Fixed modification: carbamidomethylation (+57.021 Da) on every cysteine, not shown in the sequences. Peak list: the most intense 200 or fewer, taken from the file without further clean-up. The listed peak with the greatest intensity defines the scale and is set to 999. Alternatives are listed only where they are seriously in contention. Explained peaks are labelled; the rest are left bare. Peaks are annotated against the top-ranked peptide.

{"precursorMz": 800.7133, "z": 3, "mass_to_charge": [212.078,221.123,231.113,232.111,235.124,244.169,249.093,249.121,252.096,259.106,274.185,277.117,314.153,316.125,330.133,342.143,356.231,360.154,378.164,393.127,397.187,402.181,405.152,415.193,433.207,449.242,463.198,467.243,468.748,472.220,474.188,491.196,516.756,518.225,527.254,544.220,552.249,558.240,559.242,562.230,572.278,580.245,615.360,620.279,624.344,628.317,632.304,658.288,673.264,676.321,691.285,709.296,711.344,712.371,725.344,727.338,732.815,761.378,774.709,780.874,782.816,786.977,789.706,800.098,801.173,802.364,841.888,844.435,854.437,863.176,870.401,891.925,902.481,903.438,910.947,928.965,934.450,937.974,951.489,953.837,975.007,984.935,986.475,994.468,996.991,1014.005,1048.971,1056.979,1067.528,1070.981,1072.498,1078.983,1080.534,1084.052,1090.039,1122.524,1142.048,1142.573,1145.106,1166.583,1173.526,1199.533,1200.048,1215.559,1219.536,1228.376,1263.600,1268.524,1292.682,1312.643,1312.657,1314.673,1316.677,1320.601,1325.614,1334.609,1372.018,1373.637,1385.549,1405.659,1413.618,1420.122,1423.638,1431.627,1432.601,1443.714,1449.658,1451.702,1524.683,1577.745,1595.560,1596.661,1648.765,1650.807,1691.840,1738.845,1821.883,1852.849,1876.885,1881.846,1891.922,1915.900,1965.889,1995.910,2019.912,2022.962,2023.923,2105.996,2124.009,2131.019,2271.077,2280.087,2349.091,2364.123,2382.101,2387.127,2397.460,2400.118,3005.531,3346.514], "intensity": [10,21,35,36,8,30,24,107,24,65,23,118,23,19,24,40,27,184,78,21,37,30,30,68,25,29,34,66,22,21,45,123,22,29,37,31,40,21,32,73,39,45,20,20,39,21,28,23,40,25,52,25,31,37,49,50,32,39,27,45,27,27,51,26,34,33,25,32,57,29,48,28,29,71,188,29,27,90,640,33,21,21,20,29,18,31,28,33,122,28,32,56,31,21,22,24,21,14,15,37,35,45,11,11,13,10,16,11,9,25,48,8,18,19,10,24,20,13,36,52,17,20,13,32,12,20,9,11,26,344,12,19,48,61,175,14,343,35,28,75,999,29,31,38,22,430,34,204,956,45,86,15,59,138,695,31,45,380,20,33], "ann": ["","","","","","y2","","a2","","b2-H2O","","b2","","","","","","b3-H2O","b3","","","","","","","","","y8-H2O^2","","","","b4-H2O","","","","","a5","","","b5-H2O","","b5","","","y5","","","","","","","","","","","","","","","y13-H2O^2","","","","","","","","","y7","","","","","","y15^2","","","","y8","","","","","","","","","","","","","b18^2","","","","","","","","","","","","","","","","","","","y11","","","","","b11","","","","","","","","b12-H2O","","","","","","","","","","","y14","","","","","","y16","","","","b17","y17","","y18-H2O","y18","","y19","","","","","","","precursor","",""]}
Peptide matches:
- EFTMAEIEHFVDPTEKDHPK - near certain, 99%
Modifications: none | Formula: C107H158N26O35S | Calculated mass: 2399.1104 Da | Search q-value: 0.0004 | Source protein: Glycine--tRNA ligase (Gars1, Q9CZD3) | Position in protein: 335-354 | Organism: Mus musculus | Neutral mass: 2399.118 Da | Residues the ladder does not order: I7-H9, F10-V11, T14-E15, K16-D17, P19-K20

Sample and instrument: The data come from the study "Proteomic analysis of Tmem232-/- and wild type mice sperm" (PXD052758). Sample organism: Mus musculus. Experimental condition: material: sperm from caudal epididymis; time: 8 weeks old; multiplexed genotypes: Tmem232 knockout and wild type. Protease for the digest: trypsin. The peptides were measured on timsTOF Pro. Note that fragments of known charge are reported as if singly charged.